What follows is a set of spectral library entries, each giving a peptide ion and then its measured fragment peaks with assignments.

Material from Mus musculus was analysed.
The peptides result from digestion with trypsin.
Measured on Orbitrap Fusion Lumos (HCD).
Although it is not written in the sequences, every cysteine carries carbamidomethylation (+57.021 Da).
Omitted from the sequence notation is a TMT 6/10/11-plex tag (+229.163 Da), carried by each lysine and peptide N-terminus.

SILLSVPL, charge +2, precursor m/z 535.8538
    120.08 9
    159.09 13
    178.31 21
    178.31 9
    198.08 52
    208.10 12
    227.35 5
    229.15 100 y(2)
    230.17 22 tag ion
    297.14 9
    317.20 13 b(1)
    325.38 5
    376.28 10
    388.85 5
    430.29 31 b(2)
    445.32 5
    457.30 5
    469.04 5
    489.36 10
    490.32 6
    515.37 9 a(3)
    543.37 52 b(3)
    559.13 5
    586.34 6
    627.21 5
    635.82 5
    645.40 8
    656.46 45 b(4)
    658.36 6
    662.41 7
    687.39 13
    715.49 5 a(5)
    725.47 50 b(5)-H2O
    743.49 51 b(5)
    764.46 6
    792.45 11
    796.54 6
    814.56 6
    824.54 6 b(6)-H2O
    993.04 7
Match confidence: high

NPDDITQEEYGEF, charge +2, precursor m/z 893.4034
    120.08 5 F immonium
    136.08 16 Y immonium
    166.09 10 y(1)
    178.31 16
    187.07 10 GE internal
    195.08 3
    221.09 8 YG internal
    230.11 9 TQ internal
    230.17 20 tag ion
    231.11 8
    241.08 9 EE-H2O internal
    247.11 4
    248.18 7
    258.11 6 QE internal
    259.09 7 EE internal
    265.12 5
    275.10 4
    277.12 11 y(2)-H2O
    316.22 7 a(1)
    328.11 5 PDD internal
    344.21 30 b(1)
    350.13 4 EYG internal
    359.16 5 TQE internal
    369.70 4
    434.22 10
    441.27 4 b(2)
    442.74 5
    443.23 3
    556.29 20 b(3)
    599.33 4
    671.32 100 b(4)
    784.40 41 b(5)
    841.42 3
    867.44 16 b(6)-H2O
    885.45 24 b(6)
    902.48 3
    1013.51 12 b(7)
    1114.56 4 a(8)
    1142.55 12 b(8)
    1271.60 6 b(9)
Match confidence: high